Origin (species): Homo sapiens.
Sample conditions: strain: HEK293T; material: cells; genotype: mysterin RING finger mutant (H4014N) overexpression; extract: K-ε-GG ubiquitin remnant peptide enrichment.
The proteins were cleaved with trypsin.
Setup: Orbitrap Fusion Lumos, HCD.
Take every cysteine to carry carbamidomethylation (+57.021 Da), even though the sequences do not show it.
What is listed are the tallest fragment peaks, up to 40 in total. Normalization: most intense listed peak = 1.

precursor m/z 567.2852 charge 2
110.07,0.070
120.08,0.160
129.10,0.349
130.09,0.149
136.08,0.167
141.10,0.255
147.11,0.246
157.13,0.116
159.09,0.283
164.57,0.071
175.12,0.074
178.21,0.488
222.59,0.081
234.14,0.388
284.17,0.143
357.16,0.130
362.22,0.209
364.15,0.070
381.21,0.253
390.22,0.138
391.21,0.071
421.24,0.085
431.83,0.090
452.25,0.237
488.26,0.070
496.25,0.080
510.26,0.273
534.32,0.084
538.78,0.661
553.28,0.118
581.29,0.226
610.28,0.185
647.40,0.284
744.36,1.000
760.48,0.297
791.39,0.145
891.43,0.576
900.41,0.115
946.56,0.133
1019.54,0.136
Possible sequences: {"K[GG]FYEAFSK": 0.99}
Chemical formula: C54H76N12O15 | Precursor error: +0.5 ppm | Cleavages seen: 7 of 7 | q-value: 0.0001
Fragment annotation:
120.08: Imm-F
129.10: y(1)-H2O
130.09: y(1)-NH3
136.08: Imm-Y
147.11: y(1)
234.14: y(2)
362.22: a(2)
381.21: y(3)
390.22: b(2)
452.25: y(4)
553.28: b(3)
581.29: y(5)
744.36: y(6)
891.43: y(7)
900.41: b(6)